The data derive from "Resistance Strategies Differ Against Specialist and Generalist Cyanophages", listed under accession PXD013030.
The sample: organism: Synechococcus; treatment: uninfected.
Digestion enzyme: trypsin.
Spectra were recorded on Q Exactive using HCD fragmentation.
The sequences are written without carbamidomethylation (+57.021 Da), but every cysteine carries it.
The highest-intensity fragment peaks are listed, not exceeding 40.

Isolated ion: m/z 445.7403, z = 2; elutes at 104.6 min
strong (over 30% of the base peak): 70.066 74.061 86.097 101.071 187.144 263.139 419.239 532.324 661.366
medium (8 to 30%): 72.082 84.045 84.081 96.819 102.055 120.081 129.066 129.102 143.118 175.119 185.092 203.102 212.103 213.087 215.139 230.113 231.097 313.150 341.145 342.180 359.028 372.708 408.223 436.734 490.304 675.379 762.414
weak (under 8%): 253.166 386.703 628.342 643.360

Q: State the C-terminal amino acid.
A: F, that is, phenylalanine.

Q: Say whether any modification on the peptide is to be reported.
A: The answer is no.

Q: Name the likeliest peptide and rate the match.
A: GATELRPF [0.99]

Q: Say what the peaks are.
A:
| m/z | ion |
|---|---|
| 70.066 | P immonium |
| 74.061 | T immonium |
| 84.045 | E-H2O immonium |
| 86.097 | L/I immonium |
| 101.071 | a2 |
| 102.055 | E immonium |
| 120.081 | F immonium |
| 129.066 | b2 |
| 203.102 | int(TE-CO) |
| 212.103 | b3-H2O |
| 213.087 | int(TE-H2O) |
| 230.113 | b3 |
| 231.097 | int(TE) |
| 263.139 | y2 |
| 341.145 | b4-H2O |
| 372.708 | y6-H2O²⁺ |
| 408.223 | y7-H2O²⁺ |
| 419.239 | y3 |
| 436.734 | prec-H2O²⁺ |
| 532.324 | y4 |
| 628.342 | b6 |
| 643.360 | y5-H2O |
| 661.366 | y5 |
| 762.414 | y6 |

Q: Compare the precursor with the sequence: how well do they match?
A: theoretical_mz=445.7402; error=+0.3 ppm.